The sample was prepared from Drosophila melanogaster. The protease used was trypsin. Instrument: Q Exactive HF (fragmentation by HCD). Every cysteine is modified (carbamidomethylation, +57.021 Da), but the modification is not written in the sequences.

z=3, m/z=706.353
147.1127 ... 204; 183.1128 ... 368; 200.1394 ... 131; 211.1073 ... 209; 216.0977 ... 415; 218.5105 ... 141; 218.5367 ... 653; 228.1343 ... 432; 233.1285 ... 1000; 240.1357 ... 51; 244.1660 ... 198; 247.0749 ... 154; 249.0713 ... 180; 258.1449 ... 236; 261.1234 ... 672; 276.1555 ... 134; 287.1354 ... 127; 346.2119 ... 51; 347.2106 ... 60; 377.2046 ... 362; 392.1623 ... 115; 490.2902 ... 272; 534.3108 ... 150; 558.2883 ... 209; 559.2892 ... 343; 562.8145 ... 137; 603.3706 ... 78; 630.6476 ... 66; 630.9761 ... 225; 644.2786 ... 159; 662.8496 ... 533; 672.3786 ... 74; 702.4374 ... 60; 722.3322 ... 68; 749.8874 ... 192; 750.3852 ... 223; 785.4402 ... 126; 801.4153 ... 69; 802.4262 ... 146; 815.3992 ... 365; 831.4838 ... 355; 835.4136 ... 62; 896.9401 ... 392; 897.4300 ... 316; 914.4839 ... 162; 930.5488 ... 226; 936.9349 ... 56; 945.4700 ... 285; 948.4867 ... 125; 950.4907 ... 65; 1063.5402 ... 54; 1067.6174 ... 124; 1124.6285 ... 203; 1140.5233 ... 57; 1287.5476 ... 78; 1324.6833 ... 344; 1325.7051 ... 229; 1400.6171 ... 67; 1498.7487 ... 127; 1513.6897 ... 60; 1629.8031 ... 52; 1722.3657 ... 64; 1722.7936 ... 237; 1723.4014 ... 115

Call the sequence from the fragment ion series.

At charge 3+, a precursor m/z of 706.353 gives a neutral mass of 2116.037 Da.

The y ladder begins at 19.018 (water plus a proton) and is read from the C-terminus:
y1 147.1127: +128.0949 = K
y2 276.1555: +129.0428 = E
y3 377.2046: +101.0491 = T
y4 490.2902: +113.0856 = L/I
y5 603.3706: +113.0804 = L/I
y6 702.4374: +99.0668 = V
y7 831.4838: +129.0464 = E
y8 930.5488: +99.0650 = V
y9 1067.6174: +137.0686 = H
y11 1324.6833: +257.0659 = a gap that fits C(+57.02) + P (order open)
y13 1498.7487: +174.0654 = a mass that would fit S + S
y14 1629.8031: +131.0544 = M
The gap from the last y ion to the whole peptide (MH+) is 487.24, which corresponds to unidentified residues

Together the steps give [487.24 Da]M[174.0654 Da][257.0659 Da]HVEVLLTEK, with each open stretch written as its mass. L = Leu or Ile.

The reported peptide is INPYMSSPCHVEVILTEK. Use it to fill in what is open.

Gap 487.24 -> INPY (487.243)
Gap 174.0654 -> SS (174.064)
Gap 257.0659 -> PC[Carbamidomethyl] (257.083)
Whole peptide: calculated 2116.033 Da, measured 2116.037.

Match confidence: very high, 99%
Peak labels:
m/z 147.11: y(1)
m/z 200.14: a(2)
m/z 211.11: b(2)-NH3
m/z 228.13: b(2)
m/z 233.13: int(PY-CO)
m/z 258.14: y(2)-H2O
m/z 261.12: int(PY)
m/z 276.16: y(2)
m/z 377.20: y(3)
m/z 392.16: int(PYM)
m/z 490.29: y(4)
m/z 534.31: y(9)++
m/z 603.37: y(5)
m/z 630.65: y(16)+++
m/z 662.85: y(11)++
m/z 702.44: y(6)
m/z 722.33: int(PCHVEV)
m/z 749.89: y(13)++
m/z 750.39: y(13)++ M+1
m/z 815.40: y(14)++
m/z 831.48: y(7)
m/z 896.94: y(15)++
m/z 930.55: y(8)
m/z 936.93: y(16)-NH3++
m/z 945.47: y(16)++
m/z 1067.62: y(9)
m/z 1324.68: y(11)
m/z 1498.75: y(13)
m/z 1629.80: y(14)